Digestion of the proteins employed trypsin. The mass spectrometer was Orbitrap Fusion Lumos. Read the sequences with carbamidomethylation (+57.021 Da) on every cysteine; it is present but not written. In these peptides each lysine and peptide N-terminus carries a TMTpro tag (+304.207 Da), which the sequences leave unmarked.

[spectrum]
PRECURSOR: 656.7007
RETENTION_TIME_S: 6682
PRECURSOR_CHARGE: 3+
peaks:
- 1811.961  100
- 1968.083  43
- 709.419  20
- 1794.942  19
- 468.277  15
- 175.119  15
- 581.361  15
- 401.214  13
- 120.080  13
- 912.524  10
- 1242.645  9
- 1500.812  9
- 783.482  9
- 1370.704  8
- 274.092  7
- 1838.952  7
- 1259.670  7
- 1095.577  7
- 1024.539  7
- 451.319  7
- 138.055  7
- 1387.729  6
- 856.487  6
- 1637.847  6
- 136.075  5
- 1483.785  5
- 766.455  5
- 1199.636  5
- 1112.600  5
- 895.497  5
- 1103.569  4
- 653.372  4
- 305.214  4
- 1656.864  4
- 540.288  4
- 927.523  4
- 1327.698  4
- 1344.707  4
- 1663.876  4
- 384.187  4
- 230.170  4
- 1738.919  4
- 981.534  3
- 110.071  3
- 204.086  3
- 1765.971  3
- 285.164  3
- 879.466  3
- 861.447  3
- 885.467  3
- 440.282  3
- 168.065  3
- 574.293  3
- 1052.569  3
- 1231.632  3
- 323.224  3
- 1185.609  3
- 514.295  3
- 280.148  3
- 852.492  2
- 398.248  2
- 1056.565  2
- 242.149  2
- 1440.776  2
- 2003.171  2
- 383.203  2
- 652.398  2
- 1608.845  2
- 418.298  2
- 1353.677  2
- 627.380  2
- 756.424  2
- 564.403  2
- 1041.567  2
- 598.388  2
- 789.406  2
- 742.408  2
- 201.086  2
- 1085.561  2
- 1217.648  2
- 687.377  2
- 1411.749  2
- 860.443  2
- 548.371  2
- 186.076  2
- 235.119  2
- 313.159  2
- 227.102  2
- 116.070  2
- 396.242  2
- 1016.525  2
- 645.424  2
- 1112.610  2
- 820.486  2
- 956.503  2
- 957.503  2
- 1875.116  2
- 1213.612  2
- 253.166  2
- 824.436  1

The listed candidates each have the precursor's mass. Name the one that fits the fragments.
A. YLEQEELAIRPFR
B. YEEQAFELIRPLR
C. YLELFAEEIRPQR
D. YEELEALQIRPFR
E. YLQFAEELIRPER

(E)

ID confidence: almost certain
Interpreted peaks: 175.119 = y1; 401.214 = y3; 783.482 = y6; 912.524 = y7; 1041.567 = y8; 1112.610 = y9; 1259.670 = y10; 1387.729 = y11; 1500.812 = y12; 468.277 = b1; 581.361 = b2; 709.419 = b3; 856.487 = b4; 927.523 = b5; 1056.565 = b6; 1185.609 = b7; 383.203 = y3-H2O; 384.187 = y3-NH3; 540.288 = y4-NH3; 653.372 = y5-NH3; 766.455 = y6-NH3; 895.497 = y7-NH3; 1024.539 = y8-NH3; 1095.577 = y9-NH3; 1242.645 = y10-NH3; 1370.704 = y11-NH3; 1483.785 = y12-NH3; 440.282 = a1; 1968.083 = prec; 120.080 = F immonium; 136.075 = Y immonium; 305.214 = whole tag